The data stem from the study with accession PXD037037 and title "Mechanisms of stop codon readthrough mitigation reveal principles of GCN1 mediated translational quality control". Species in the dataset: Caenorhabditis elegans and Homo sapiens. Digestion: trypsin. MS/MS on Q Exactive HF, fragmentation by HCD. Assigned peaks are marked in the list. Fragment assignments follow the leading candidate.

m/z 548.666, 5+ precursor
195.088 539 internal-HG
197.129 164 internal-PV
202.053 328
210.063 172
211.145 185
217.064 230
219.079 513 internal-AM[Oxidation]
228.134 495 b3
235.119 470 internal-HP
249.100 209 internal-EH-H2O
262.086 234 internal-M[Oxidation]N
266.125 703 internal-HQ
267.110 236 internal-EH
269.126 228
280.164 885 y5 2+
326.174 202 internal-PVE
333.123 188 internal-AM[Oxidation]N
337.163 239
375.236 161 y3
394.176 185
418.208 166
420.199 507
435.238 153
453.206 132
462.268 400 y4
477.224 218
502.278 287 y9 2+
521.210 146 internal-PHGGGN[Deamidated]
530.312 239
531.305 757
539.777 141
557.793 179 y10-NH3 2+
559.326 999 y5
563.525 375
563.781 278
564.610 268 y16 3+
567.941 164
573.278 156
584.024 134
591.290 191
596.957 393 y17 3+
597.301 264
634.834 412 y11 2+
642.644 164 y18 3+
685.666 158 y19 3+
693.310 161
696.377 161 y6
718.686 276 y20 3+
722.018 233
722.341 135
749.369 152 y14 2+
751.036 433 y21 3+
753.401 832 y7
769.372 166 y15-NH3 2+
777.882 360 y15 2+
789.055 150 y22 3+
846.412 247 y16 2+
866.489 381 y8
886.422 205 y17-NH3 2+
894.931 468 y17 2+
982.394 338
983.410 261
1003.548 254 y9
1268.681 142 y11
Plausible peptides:
1. GVAM[Oxidation]NPVEHPHGGGN[Deamidated]HQHIGHPSTVR 60%
2. GVAMNP[Oxidation]VEHPHGGGN[Deamidated]HQHIGHPSTVR 20%
3. GVAMNPVEH[Oxidation]PHGGGN[Deamidated]HQHIGHPSTVR 10%
Too few site-determining ions to place the modification firmly.
Observed mass: 2738.294 Da